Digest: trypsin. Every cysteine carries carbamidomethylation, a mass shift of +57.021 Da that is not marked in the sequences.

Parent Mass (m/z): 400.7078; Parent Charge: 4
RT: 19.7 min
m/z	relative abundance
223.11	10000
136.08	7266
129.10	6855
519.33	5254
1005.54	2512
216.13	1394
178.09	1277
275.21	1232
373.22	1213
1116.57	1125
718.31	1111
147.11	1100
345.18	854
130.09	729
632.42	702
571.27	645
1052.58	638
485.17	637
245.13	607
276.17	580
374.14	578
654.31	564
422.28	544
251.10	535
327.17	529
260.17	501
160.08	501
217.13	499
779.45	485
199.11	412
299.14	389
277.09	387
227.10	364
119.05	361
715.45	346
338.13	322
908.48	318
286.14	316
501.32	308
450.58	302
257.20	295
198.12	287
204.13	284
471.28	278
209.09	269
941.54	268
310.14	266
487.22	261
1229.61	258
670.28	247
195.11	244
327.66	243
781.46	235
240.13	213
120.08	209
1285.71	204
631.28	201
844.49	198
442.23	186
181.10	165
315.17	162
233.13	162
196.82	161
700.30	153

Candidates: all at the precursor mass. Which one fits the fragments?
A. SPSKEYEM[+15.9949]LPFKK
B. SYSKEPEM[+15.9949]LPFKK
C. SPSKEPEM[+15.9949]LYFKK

Select B (SYSKEPEM[+15.9949]LPFKK). Looking at matched b and y ions, we get 8 for A, 12 for B and 3 for C.

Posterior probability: 0.99
Assignments:
immonium F 120.08
y1-H2O 129.10
y1-NH3 130.09
immonium Y 136.08
y1 147.11
int. SK-H2O 198.12
int. EP-CO 199.11
int. EP-H2O 209.09
int. SK 216.13
int. PF-CO 217.13
a2 223.11
int. EP 227.10
int. PF 245.13
b2 251.10
y2-H2O 257.20
y4++ 260.17
y2 275.21
int. FK 276.17
int. EM[+15.9949] 277.09
a3 310.14
int. SKE-H2O 327.17
b3 338.13
int. SKE 345.18
int. PFK 373.22
int. PEM[+15.9949] 374.14
y3 422.28
int. SKEP 442.23
y11+++ 450.58
int. PEM[+15.9949]L 487.22
y4-H2O 501.32
y4 519.33
y5 632.42
y6-CH4SO 715.45
y6 779.45
y7-CH4SO 844.49
y7 908.48
y8 1005.54
y9-H2O 1116.57
y11-CH4SO 1285.71